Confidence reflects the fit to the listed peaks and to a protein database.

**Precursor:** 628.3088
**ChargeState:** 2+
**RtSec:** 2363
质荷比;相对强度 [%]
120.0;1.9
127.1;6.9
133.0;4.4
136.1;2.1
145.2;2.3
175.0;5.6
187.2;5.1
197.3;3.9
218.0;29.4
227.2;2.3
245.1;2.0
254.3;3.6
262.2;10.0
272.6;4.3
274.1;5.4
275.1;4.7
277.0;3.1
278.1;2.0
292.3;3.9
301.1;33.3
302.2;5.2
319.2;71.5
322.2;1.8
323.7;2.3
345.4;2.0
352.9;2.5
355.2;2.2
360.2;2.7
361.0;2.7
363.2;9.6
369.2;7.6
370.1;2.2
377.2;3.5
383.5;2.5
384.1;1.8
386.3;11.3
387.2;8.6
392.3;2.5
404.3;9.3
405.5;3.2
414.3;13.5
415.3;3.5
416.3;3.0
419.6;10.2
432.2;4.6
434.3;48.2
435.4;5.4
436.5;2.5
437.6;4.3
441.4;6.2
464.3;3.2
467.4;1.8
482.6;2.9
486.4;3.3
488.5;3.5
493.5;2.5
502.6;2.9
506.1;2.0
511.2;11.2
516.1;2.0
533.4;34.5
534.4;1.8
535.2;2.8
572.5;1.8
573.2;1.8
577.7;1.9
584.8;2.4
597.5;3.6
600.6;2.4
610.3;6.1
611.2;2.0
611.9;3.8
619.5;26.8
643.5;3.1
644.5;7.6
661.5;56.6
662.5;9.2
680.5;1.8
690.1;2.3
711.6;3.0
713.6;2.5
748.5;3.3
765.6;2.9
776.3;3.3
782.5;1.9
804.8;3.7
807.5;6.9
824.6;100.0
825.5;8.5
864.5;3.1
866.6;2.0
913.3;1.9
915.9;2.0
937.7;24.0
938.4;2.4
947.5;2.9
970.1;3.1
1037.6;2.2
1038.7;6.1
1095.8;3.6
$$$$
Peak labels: 133.0: a1; 136.1: imm Y; 218.0: b2; 262.2: y2; 301.1: b3-H2O; 319.2: b3; 345.4: y3-H2O; 363.2: y3; 404.3: a4; 414.3: b4-H2O; 432.2: b4; 434.3: y4; 435.4: y4 isotope; 533.4: y5; 534.4: y5 isotope; 619.5: p-H2O++; 643.5: y6-H2O; 644.5: y6-NH3; 661.5: y6; 662.5: y6 isotope; 807.5: y7-NH3; 824.6: y7; 825.5: y7 isotope; 937.7: y8; 1038.7: y9
Proposed sequence: C[+57.0215]GTIYQVATSR, probability 99%
Mods: carbamidomethylation on C1
Formula: C52H86N16O18S
Backbone bonds with an ion: 8 of 10
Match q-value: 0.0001
Measured neutral mass: 1254.603 Da

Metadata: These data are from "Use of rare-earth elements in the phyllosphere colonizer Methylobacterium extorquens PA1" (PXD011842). Organism: Methylorubrum extorquens PA1. Experimental condition: strain: PA1; material: bacterial cells. Digest: trypsin. Fragment spectra were generated by HCD and measured on Orbitrap Fusion. The fragment scans are low resolution (about ±0.5 m/z).